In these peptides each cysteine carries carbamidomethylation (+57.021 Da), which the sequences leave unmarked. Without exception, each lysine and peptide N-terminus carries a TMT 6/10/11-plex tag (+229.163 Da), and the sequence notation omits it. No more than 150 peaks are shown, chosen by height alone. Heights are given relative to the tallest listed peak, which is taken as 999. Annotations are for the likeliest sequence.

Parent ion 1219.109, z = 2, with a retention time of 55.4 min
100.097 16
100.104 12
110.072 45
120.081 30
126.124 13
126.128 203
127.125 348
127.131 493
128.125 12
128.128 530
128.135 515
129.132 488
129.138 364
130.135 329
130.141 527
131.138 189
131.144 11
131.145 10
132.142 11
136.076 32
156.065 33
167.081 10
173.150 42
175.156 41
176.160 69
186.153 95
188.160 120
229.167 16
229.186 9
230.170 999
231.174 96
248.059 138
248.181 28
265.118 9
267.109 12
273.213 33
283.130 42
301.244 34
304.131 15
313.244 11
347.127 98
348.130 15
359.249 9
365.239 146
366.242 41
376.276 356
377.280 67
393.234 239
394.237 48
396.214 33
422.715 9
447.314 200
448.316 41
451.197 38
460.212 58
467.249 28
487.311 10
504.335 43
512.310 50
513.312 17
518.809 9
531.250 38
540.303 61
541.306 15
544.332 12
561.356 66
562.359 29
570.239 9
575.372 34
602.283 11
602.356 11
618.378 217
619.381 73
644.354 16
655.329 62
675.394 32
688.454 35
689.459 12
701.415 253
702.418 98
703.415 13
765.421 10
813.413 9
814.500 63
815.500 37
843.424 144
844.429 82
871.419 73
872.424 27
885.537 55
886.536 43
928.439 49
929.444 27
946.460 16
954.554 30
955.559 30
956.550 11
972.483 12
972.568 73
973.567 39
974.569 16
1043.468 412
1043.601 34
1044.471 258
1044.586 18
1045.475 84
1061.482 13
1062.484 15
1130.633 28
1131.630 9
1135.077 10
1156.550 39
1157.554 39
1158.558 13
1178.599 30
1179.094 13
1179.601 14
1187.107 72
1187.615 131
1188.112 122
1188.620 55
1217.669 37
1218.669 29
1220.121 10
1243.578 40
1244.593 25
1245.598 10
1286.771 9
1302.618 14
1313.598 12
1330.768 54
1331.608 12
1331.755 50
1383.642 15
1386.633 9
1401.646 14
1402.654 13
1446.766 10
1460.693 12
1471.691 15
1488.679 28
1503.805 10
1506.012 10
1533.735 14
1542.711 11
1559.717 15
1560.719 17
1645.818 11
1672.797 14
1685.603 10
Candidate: unknown
Measured neutral mass: 2436.203 Da

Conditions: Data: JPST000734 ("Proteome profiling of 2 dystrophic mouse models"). The material is from Mus musculus. Sample conditions: strain: C57BL/6 background; material: tibialis anterior muscle; health: mixed: healthy and Duchenne muscular dystrophy models; multiplexed genotypes: wild type, mdx, mdx52 (3 mice each); fraction: IEF fraction 24. The digestion used trypsin. Acquired on Q Exactive with HCD.